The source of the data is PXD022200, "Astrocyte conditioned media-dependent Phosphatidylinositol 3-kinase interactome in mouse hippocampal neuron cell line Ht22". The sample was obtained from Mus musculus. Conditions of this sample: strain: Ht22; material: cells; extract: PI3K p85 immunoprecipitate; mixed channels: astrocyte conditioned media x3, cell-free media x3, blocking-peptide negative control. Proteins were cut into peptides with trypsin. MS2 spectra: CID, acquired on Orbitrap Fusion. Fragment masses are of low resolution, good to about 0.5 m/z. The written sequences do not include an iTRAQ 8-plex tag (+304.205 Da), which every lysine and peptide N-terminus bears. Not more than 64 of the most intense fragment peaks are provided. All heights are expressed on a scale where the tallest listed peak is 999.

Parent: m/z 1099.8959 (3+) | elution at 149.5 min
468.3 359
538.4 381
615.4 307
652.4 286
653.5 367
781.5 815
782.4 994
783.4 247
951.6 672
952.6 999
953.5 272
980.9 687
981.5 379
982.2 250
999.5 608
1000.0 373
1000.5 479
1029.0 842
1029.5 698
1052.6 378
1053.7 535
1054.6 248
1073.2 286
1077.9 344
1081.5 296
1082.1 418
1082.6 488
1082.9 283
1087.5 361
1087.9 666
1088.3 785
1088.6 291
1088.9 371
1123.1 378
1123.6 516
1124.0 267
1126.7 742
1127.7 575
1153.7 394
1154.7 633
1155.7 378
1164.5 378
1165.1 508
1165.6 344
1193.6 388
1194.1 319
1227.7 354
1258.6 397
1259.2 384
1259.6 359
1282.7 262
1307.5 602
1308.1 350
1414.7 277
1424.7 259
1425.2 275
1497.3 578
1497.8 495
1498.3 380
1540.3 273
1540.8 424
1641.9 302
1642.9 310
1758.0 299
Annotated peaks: y(2) = 538.4 | y(3) = 652.4 | y(4) = 781.5 | y(6) = 951.6 | y(7) = 1052.6 | y(8) = 1153.7 | y(12) = 1540.8 | b(1) = 468.3 | b(2) = 615.4 | b(7) = 1126.7 | b(8) = 1227.7 | b(11) = 1641.9 | b(17)(2+) = 1123.1 | b(20)(2+) = 1258.6 | b(23)-H2O(2+) = 1414.7 | b(7) iso1 = 1127.7 | b(11) iso1 = 1642.9
Putative IDs:
1. YFPDVTVTWEVDGTTQTTGIENSK with an M+1 precursor, probability 40%
2. YFPDVTVTWEVDGTTQ[Deamidated]TTGIENSK, probability 30%
3. YFPDVTVTWEVDGTTQTTGIEN[Deamidated]SK, probability 15%
Precursor neutral mass: 3296.666 Da (M+1 peak)